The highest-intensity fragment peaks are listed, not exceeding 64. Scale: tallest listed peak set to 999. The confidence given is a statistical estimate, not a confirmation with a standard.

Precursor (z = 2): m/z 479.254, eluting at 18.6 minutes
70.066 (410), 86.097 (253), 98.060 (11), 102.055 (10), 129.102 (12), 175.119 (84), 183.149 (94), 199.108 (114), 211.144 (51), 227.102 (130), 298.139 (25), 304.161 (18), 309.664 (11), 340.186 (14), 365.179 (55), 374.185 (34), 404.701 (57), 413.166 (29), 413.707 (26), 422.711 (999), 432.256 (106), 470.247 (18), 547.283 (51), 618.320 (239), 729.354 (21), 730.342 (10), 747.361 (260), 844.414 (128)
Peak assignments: 175.119 = y1; 304.161 = y2; 432.256 = y3; 547.283 = y4; 618.320 = y5; 309.664 = y5^2+; 747.361 = y6; 374.185 = y6^2+; 844.414 = y7; 422.711 = y7^2+; 211.144 = b2; 340.186 = b3; 729.354 = y6-18; 730.342 = y6-17; 365.179 = y6-18^2+; 413.707 = y7-18^2+; 183.149 = a2; 470.247 = prec-18^2+; 199.108 = internal PE-28; 227.102 = internal PE; 298.139 = internal PEA; 413.166 = internal PEAD; 70.066 = imm P; 86.097 = imm L/I; 102.055 = imm E
Call: LPEADKER - 99%
Chemical formula: C40H68N12O15 | Monoisotopic mass: 956.4927 Da | Matched intensity: 98% | Observed mass: 956.493 Da

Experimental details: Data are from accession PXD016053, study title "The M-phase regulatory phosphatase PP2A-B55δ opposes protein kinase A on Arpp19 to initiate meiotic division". organism=Xenopus laevis. Protein cleavage by trypsin. Instrument = Q Exactive Plus.